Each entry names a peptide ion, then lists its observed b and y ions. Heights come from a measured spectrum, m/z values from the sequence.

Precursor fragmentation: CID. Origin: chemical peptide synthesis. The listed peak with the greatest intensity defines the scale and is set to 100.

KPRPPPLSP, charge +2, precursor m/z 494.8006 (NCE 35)
203.103 23 y(2)
226.155 1 b(2)
337.211 3 b(6)²⁺
382.256 12 b(3)
393.753 11 b(7)²⁺
413.239 3 y(4)
430.753 5 y(8)²⁺
437.269 100 b(8)²⁺
479.309 13 b(4)
510.292 1 y(5)
607.345 17 y(6)
673.414 2 b(6)
763.446 3 y(7)
786.498 34 b(7)
860.499 11 y(8)
873.531 14 b(8)

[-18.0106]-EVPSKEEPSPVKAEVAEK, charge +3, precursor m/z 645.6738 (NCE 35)
276.155 5 y(2)
326.669 3 b(6)²⁺
347.193 8 y(3)
387.721 11 y(7)²⁺
446.261 16 y(4)
485.782 54 y(9)²⁺
523.287 3 b(5)
529.298 5 y(10)²⁺
531.759 3 b(10)²⁺
577.824 100 y(11)²⁺
652.330 5 b(6)
680.859 3 b(13)²⁺
706.867 46 y(13)²⁺
745.380 8 b(14)²⁺
770.914 19 y(14)²⁺
774.436 41 y(7)
781.373 62 b(7)
814.430 27 y(15)²⁺
862.957 24 y(16)²⁺
873.504 11 y(8)
894.954 14 b(17)²⁺
965.457 19 b(9)
970.557 22 y(9)
1057.589 3 y(10)
1161.579 14 b(11)

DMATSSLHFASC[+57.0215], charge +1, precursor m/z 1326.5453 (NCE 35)
621.245 30 y(5)
706.308 4 b(7)
734.329 6 y(6)
821.361 6 y(7)
843.367 56 b(8)
908.393 7 y(8)
990.435 100 b(9)
1009.441 9 y(9)
1061.472 83 b(10)
1080.478 8 y(10)
1148.504 43 b(11)
1211.518 29 y(11)

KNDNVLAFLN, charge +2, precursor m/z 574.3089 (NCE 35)
243.145 2 b(2)
246.145 31 y(2)
358.172 2 b(3)
378.206 3 b(7)²⁺
393.213 46 y(3)
451.740 40 b(8)²⁺
464.250 33 y(4)
472.215 4 b(4)
508.282 44 b(9)²⁺
577.334 17 y(5)
676.403 4 y(6)
684.367 58 b(6)
755.405 99 b(7)
790.446 2 y(7)
902.473 100 b(8)
905.473 1 y(8)
1015.557 83 b(9)

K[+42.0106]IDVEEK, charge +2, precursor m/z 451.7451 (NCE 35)
147.113 2 y(1)
276.155 17 y(2)
284.197 17 b(2)
399.224 10 b(3)
405.198 5 y(3)
498.292 4 b(4)
504.266 10 y(4)
619.293 100 y(5)
627.335 14 b(5)
732.377 8 y(6)
756.377 3 b(6)

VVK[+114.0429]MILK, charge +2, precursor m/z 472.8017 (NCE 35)
147.113 6 y(1)
199.144 16 b(2)
260.197 10 y(2)
373.281 14 y(3)
423.267 20 y(6)²⁺
441.282 12 b(3)
504.321 20 y(4)
572.322 3 b(4)
685.407 11 b(5)
746.459 100 y(5)
798.491 23 b(6)
845.528 5 y(6)

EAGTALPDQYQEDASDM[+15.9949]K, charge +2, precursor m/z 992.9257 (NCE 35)
294.148 1 y(2)
409.175 2 y(3)
430.193 2 b(5)
496.207 4 y(4)
543.277 11 b(6)
567.244 3 y(5)
682.271 5 y(6)
721.791 11 y(12)²⁺
755.357 1 b(8)
778.333 12 y(13)²⁺
811.314 4 y(7)
813.851 4 y(14)²⁺
864.375 2 y(15)²⁺
883.416 2 b(9)
892.886 8 y(16)²⁺
939.372 5 y(8)
1046.479 1 b(10)
1102.436 6 y(9)
1174.537 1 b(11)
1230.494 4 y(10)
1303.580 2 b(12)
1345.521 2 y(11)
1418.607 2 b(13)
1442.574 100 y(12)
1555.658 8 y(13)
1626.695 2 y(14)
1691.703 2 b(16)